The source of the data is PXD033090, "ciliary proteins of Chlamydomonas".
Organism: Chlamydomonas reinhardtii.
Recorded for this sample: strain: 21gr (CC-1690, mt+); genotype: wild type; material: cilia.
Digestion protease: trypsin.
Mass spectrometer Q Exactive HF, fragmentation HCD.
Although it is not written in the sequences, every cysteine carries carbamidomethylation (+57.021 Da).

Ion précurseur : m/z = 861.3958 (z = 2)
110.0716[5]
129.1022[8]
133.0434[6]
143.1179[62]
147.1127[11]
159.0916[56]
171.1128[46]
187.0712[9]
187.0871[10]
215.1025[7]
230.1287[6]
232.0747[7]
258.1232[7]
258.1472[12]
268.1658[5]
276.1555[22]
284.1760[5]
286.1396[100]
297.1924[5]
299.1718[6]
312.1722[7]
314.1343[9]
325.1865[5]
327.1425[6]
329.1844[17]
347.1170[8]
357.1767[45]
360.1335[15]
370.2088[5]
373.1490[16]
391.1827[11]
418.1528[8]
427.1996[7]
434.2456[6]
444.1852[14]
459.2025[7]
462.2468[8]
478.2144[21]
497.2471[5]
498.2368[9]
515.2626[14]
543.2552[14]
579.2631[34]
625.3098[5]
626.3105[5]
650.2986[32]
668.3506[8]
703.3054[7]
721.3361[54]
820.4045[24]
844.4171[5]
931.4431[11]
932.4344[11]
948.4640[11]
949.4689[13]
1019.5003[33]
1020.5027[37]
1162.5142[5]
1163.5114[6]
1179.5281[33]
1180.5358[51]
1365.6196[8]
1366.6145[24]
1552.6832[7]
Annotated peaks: 147.1127 = y1, 276.1555 = y2, 391.1827 = y3, 478.2144 = y4, 579.2631 = y5, 650.2986 = y6, 721.3361 = y7, 820.4045 = y8, 948.4640 = y9, 1019.5003 = y10, 1179.5281 = y11, 1365.6196 = y12, 171.1128 = b2, 286.1396 = b3, 357.1767 = b4, 543.2552 = b5, 129.1022 = y1-H2O, 931.4431 = y9-NH3, 1162.5142 = y11-NH3, 143.1179 = a2, 258.1472 = a3, 329.1844 = a4, 515.2626 = a5, 187.0712 = internal DA, 215.1025 = internal VD, 230.1287 = internal AW-CO, 232.0747 = internal CA, 258.1232 = internal AW, 299.1718 = internal AQV, 347.1170 = internal WC, 360.1335 = internal CAQ, 370.2088 = internal AQVA, 373.1490 = internal DAW, 418.1528 = internal AWC, 459.2025 = internal CAQV, 133.0434 = imm(C(cam)), 159.0916 = imm(W), 949.4689 = y9 13C, 1020.5027 = y10 13C, 1163.5114 = y11-NH3 13C
Leading candidate: AVDAWCAQVAATSDEK
Confidence: 99%
Modifications: only the fixed ones
Molecular formula: C72H112N20O27S
Matched intensity: 79%
Cleavages seen: 14 of 15
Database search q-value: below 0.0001